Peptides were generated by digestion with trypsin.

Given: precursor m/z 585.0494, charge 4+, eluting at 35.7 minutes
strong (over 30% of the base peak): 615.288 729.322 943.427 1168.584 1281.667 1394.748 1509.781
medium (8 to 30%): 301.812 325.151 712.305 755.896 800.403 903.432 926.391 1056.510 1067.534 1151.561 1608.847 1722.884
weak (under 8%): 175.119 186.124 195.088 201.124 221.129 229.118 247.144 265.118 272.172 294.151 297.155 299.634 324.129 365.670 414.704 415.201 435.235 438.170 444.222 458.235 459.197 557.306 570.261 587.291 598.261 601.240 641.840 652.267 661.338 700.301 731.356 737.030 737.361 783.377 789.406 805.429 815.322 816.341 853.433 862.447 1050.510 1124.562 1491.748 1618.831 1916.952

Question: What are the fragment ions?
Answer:
* 175.12 = y1
* 195.09 = int. GH
* 201.12 = int. DI-CO
* 229.12 = int. DI
* 272.17 = y2
* 299.63 = b5-NH3++
* 324.13 = int. EGH
* 414.70 = b7++
* 435.24 = y3
* 438.17 = int. EGHN
* 587.29 = a5
* 598.26 = b5-NH3
* 615.29 = b5
* 661.34 = y5-NH3
* 712.31 = b6-NH3
* 737.03 = y18+++
* 737.36 = y18+++ iso1
* 789.41 = y6-NH3
* 853.43 = y14-NH3++
* 926.39 = b8-NH3
* 943.43 = b8
* 1050.51 = y8-NH3
* 1056.51 = b9
* 1067.53 = y8
* 1151.56 = y9-NH3
* 1168.58 = y9
* 1281.67 = y10
* 1394.75 = y11
* 1509.78 = y12
* 1608.85 = y13
* 1722.88 = y14

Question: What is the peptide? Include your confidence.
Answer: KYEGHNVDILTFNQSRYPR (0.99)

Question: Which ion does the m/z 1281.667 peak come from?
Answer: m/z 1281.667 is identified as y10, representing the last 10 residues (LTFNQSRYPR), charge 1+.

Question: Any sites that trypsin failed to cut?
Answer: Total missed: 2 (after K1 and R16).

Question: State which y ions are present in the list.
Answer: y1, y2, y3, y8, y9, y10, y11, y12, y13, y14 and y18.